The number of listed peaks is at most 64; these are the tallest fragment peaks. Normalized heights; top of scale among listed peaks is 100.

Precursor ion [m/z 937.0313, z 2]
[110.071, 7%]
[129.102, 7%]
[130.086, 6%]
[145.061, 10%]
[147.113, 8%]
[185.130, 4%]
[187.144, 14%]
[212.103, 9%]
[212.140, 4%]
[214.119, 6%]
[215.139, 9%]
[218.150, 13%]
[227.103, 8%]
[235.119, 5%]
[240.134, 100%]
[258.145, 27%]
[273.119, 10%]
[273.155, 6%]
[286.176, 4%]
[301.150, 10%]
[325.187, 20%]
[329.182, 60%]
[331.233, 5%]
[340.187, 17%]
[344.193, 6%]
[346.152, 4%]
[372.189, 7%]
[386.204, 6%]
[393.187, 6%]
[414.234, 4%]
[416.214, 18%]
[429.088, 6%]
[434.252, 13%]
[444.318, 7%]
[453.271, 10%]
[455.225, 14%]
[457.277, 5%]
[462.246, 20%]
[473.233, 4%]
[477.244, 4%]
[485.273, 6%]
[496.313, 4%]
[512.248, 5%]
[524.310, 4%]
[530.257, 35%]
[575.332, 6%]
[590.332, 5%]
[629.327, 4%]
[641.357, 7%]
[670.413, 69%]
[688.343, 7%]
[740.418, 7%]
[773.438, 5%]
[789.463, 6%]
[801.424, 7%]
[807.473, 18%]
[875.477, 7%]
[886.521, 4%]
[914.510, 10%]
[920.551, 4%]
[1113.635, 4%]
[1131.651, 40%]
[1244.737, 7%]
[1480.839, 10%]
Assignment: (carb)-TIASGGVLPNIHPELLAK 0.99
PTMs: carbamylation on the N-terminus | Formula: C84H141N23O25 | Calculated monoisotopic mass: 1872.0469 Da | Mass error: +0.6 ppm | Matched intensity: 78% | Bonds covered: 15 of 17 | Protein match: Core histone macro-H2A.1 (MACROH2A1, O75367) | Organism: Homo sapiens | Order not shown by the fragments: P9-N10, P13-E14
Ion assignments: imm H at 110.071; y1-18 at 129.102; y1-17 at 130.086; b1 at 145.061; y1 at 147.113; int IA at 185.130; int PN at 212.103; int GGV at 214.119; y2 at 218.150; int PE at 227.103; int HP at 235.119; b2-18 at 240.134; b2 at 258.145; int ASGG at 273.119; int SGGV at 301.150; int LPN at 325.187; b3 at 329.182; y3 at 331.233; int PEL at 340.187; b4 at 416.214; y4 at 444.318; int PELL at 453.271; b5-18 at 455.225; int PNIH at 462.246; b5 at 473.233; int IHPE at 477.244; b6-18 at 512.248; int PELLA at 524.310; b6 at 530.257; b7 at 629.327; y6 at 670.413; int PNIHPE at 688.343; y7-18 at 789.463; y7 at 807.473; y8 at 920.551; y10-18 at 1113.635; y10 at 1131.651; y11 at 1244.737

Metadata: Sample: Homo sapiens. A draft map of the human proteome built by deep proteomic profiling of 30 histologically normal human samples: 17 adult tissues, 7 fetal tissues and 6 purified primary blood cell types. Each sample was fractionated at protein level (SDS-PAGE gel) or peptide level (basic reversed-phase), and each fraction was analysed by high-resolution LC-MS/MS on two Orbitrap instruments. Recorded for this sample: clinical group: histologically normal; time: adult; material: CD4+ T cells; extract: basic reversed-phase peptide fractionation; method: basic reversed-phase fractionation, LTQ Orbitrap Velos; fraction: 13. Fragmentation mode: HCD.